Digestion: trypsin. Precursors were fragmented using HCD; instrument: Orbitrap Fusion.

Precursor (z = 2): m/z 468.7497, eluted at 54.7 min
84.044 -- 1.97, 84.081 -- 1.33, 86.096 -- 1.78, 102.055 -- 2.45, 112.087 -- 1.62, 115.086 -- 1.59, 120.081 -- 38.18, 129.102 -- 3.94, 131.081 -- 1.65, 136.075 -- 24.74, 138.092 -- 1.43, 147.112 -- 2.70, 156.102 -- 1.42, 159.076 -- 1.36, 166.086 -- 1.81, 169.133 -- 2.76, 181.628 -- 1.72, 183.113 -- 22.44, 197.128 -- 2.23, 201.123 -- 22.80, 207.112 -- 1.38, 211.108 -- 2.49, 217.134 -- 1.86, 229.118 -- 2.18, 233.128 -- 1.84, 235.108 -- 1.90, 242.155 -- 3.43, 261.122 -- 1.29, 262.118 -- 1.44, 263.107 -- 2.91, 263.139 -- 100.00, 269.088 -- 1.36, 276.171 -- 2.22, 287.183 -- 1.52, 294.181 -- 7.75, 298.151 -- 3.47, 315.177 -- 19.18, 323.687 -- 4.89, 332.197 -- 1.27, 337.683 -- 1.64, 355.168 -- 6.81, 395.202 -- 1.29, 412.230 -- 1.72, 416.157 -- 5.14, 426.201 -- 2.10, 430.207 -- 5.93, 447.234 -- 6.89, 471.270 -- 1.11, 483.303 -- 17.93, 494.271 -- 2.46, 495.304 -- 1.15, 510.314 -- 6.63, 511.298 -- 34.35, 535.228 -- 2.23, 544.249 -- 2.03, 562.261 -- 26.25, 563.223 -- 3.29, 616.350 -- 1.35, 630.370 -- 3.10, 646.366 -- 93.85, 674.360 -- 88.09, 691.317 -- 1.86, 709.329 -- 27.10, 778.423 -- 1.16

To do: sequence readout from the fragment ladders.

Precursor neutral mass is 935.485 Da (m/z 468.7497, charge state 2+).

y ladder, starting at 19.018 for water plus a proton, read from the C-terminus:
y1 166.086: +147.068 = F
y2 263.139: +97.053 = P
y3 426.201: +163.062 = Y
y ion 778.423: +352.222 = unidentified residues
Whole peptide (MH+) minus the last y ion: 158.07 = a gap that could be A + S, or G + T

Take a proton (1.007) as the start and read the b series from the N-terminus:
b2 159.076: +158.069 = a gap that could be A + S, or G + T
b3 315.177: +156.101 = R
b4 412.230: +97.053 = P
b5 511.298: +99.068 = V
b6 674.360: +163.062 = Y
Taking water and the last b ion from MH+ leaves 244.12 = a gap that could be F + P, or L/I + M

These steps get as far as (158.069 Da)RPVYPF, leaving the gaps open.

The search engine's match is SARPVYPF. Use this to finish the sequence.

158.069: SA, 158.069 by calculation
Total: 935.487 Da calculated, 935.485 Da from the precursor.

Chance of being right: 0.98
Peak identities: y1 at 166.086; y2 at 263.139; y3 at 426.201; y6 at 778.423; b2 at 159.076; b3 at 315.177; b4 at 412.230; b5 at 511.298; b6 at 674.360; b6^2+ at 337.683; b3-NH3 at 298.151; b4-NH3 at 395.202; b5-NH3 at 494.271; a2 at 131.081; a3 at 287.183; a5 at 483.303; a6 at 646.366; internal PV-CO at 169.133; internal PV at 197.128; internal YP-CO at 233.128; internal YP at 261.122; R-NH3 immonium at 112.087; F immonium at 120.081; Y immonium at 136.075